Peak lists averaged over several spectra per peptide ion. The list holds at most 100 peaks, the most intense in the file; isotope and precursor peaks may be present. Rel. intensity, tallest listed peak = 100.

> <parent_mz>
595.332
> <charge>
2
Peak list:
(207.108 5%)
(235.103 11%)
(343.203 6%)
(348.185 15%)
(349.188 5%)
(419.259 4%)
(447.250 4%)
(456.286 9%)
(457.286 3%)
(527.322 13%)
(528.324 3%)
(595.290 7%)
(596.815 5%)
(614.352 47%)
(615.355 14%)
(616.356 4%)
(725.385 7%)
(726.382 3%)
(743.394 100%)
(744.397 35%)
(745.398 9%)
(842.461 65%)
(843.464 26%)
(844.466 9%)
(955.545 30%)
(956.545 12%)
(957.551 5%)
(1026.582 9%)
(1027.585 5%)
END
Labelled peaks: y_3+ = 343.203; y_4+ = 456.286; y_5+ = 527.322; y_6+ = 614.352; y_7+ = 743.394; y_8+ = 842.461; y_9+ = 955.545; y_10+ = 1026.582; b_2+ = 235.103; b_3+ = 348.185; b_4+ = 447.250; y_7-H2O+ = 725.385; a_2+ = 207.108; a_4+ = 419.259; b_3+ iso1 = 349.188; y_4+ iso1 = 457.286; y_5+ iso1 = 528.324; y_6+ iso1 = 615.355; y_6+ iso2 = 616.356; y_7-H2O+ iso1 = 726.382; y_7+ iso1 = 744.397; y_7+ iso2 = 745.398; y_8+ iso1 = 843.464; y_8+ iso2 = 844.466; y_9+ iso1 = 956.545; y_9+ iso2 = 957.551; y_10+ iso1 = 1027.585
Peptide call: YALVESALAPR (confident)
Chemical formula: C54H88N14O16
Theoretical neutral mass: 1188.6503 Da
Explained intensity: 98%

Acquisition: The sample comes from Zea mays. Fragmentation = CID.